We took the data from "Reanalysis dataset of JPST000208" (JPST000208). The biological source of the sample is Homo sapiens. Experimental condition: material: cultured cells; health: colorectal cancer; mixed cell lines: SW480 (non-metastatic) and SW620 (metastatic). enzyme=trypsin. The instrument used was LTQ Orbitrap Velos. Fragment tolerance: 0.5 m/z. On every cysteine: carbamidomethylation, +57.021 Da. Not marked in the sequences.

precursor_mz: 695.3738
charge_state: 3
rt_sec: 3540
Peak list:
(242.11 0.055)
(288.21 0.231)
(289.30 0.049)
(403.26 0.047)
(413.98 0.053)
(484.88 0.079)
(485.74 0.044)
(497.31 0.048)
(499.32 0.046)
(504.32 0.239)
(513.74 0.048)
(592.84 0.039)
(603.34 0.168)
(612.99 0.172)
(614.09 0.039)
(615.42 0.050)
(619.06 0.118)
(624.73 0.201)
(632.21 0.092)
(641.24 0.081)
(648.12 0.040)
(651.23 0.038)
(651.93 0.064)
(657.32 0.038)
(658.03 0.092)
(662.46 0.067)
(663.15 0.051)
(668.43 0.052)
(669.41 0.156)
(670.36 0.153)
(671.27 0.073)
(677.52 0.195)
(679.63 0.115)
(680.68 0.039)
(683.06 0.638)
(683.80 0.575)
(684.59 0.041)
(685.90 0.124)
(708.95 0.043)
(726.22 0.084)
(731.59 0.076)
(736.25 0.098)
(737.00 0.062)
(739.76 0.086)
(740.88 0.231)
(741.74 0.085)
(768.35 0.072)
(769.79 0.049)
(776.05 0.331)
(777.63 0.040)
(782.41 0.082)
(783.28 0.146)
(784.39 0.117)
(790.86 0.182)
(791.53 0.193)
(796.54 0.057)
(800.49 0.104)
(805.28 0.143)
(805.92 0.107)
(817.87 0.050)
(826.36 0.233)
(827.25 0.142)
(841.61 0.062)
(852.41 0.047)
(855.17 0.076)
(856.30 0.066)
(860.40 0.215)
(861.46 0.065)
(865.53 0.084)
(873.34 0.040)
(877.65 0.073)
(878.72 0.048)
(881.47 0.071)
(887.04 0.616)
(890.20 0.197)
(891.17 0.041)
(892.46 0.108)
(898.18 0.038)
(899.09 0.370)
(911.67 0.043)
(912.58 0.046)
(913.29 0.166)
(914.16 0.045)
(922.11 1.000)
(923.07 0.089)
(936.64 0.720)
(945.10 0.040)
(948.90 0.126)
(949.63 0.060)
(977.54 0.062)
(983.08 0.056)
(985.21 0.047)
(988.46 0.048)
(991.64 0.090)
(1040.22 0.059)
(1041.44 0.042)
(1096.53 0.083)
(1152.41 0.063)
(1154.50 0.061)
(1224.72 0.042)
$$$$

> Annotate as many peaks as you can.
242.11 is b2, 288.21 is y2, 403.26 is y3, 504.32 is y4, 603.34 is y5, 612.99 is b10(2+), 677.52 is b11(2+), 782.41 is b13-17(2+) or b13-18(2+), 790.86 is b13(2+), 800.49 is y13(2+), 841.61 is b14(2+), 860.40 is y7, 861.46 is y7 iso1, 899.09 is b15(2+), 922.11 is y15(2+), 988.46 is y8, 1096.53 is b9, 1224.72 is b10

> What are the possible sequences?
IQNEQLEKLQEQVTDLR
Confidence in the match: confident, 99%

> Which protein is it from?
Nucleoprotein TPR (TPR, P12270), residues 692 to 708.